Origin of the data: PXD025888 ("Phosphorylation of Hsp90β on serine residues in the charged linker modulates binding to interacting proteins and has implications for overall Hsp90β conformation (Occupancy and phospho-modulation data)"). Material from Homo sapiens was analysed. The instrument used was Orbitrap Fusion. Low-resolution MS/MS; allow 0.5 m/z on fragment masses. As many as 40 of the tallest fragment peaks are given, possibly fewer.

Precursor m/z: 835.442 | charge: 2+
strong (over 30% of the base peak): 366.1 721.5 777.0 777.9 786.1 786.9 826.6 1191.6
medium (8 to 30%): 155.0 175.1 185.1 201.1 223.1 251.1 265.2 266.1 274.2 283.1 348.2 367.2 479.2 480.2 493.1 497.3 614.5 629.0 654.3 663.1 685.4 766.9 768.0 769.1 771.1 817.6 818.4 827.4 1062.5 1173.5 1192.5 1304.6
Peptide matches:
1. EVHIEK[Label:13C(6)15N(2)]NDAETLQK[Label:13C(6)15N(2)] 0.99
Calculated mass: 1668.8654 Da
Peaks accounted for: y1 (155.0), a2 (201.1), y2-H2O (265.2), y2-NH3 (266.1), y2 (283.1), b3-H2O (348.2), b3 (366.1), b3 isotope (367.2), b4 (479.2), y4 (497.3), y12++ (721.5), y13++ (771.1), p-H2O++ (826.6), y9 (1062.5), b10 (1173.5), y10 (1191.6), y10 isotope (1192.5), y11 (1304.6)